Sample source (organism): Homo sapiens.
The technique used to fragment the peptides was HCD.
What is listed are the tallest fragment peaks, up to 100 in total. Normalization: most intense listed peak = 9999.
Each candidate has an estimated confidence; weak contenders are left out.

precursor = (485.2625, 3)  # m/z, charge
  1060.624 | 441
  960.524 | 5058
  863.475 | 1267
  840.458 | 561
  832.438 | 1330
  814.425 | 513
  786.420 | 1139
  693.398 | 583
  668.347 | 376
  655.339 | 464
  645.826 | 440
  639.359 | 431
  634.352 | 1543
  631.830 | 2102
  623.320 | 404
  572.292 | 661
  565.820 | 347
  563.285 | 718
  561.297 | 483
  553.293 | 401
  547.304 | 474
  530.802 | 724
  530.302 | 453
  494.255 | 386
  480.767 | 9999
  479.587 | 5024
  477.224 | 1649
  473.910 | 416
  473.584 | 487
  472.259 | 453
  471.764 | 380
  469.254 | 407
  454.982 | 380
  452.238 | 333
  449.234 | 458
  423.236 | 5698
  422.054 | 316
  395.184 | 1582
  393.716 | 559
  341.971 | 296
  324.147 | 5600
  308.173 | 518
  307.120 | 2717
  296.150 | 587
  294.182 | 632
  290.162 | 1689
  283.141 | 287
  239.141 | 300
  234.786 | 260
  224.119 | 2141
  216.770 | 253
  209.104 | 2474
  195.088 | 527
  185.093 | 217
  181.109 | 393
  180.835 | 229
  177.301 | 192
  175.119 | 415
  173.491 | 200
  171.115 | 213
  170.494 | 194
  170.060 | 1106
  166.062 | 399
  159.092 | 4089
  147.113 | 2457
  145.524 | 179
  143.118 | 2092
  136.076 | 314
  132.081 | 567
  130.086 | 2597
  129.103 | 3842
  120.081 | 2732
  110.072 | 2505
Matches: {"WHAVPSQRPTFK": 0.99}
Elemental formula: C68H100N20O16 | Calculated mass: 1452.7626 Da | Intensity explained: 69% | Backbone bonds with an ion: 7 of 11 | Order taken from the database: S6-T10
Peak identities:
y1: 147.113
y2: 294.182
y7: 863.475
y8: 960.524
y8++: 480.767
y9++: 530.302
y10++: 565.820
y11++: 634.352
b2: 324.147
b3: 395.184
b4: 494.255
y1-H2O: 129.103
y1-NH3: 130.086
y7-H2O++: 423.236
y8-H2O++: 471.764
y8-NH3++: 472.259
b10-NH3++: 572.292
b11-NH3++: 645.826
precursor-NH3+++: 479.587
AV-CO internal: 143.118
AV internal: 171.115
HA-CO internal: 181.109
PS internal: 185.093
HA internal: 209.104
HAV internal: 308.173
PSQR internal: 469.254
imm. H: 110.072
imm. F: 120.081
imm. W: 159.092